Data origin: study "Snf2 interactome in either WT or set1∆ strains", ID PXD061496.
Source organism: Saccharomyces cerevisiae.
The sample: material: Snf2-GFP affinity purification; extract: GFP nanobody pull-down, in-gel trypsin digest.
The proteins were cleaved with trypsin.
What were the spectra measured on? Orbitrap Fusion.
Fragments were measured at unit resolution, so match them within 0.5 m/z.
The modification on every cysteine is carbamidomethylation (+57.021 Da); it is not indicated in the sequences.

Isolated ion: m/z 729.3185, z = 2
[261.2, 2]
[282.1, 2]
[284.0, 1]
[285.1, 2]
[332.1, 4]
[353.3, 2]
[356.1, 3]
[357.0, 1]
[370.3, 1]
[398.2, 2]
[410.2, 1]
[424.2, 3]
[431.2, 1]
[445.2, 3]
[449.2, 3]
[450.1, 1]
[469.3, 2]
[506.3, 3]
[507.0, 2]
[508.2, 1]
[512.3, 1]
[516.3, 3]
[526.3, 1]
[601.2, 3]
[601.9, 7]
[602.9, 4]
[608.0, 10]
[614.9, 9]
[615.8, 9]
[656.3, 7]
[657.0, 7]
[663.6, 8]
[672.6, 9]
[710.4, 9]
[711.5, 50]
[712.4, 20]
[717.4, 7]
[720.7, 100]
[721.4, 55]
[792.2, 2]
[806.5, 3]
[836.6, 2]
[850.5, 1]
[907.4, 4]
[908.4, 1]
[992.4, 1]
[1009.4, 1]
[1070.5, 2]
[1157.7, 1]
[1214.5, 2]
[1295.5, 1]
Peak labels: none made
Proposed sequence: unidentified